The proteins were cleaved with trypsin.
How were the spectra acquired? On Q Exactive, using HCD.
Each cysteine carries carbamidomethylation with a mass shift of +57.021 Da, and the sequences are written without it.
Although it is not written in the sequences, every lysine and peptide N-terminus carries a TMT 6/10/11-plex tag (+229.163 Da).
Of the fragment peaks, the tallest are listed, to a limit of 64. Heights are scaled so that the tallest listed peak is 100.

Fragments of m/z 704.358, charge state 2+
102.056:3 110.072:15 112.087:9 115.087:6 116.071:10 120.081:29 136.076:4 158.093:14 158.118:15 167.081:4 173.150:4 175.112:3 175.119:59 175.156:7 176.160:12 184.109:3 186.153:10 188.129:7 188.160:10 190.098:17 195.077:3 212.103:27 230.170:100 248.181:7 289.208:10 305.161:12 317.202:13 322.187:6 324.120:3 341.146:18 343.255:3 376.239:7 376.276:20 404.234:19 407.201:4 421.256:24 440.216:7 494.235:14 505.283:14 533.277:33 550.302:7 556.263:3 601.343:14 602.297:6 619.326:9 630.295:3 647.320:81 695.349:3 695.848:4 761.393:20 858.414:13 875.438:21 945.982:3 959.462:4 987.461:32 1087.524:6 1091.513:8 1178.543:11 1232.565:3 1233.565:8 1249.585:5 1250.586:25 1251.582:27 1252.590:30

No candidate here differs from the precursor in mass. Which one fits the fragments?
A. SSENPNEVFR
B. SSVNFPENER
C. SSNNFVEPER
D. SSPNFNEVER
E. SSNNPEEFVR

A, namely SSENPNEVFR. Ion types: b and y; matched: 13 for A, 4 for B, 4 for C, 4 for D and 8 for E.

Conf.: 99%
Ions assigned: imm(E) at 102.056 | imm(R-NH3) at 112.087 | imm(F) at 120.081 | y1-NH3 at 158.093 | y1 at 175.119 | int(NP-CO) at 184.109 | int(NP) at 212.103 | intact tag at 230.170 | a1 at 289.208 | y2-NH3 at 305.161 | b1 at 317.202 | y2 at 322.187 | int(ENP) at 341.146 | a2 at 376.239 | b2 at 404.234 | y3 at 421.256 | int(PNEV) at 440.216 | y8-NH3++ at 494.235 | a3 at 505.283 | b3 at 533.277 | y4 at 550.302 | a4 at 619.326 | b4-NH3 at 630.295 | b4 at 647.320 | prec-H2O++ at 695.349 | prec-NH3++ at 695.848 | y6 at 761.393 | b6 at 858.414 | y7 at 875.438 | a7 at 959.462 | b7 at 987.461 | y9 at 1091.513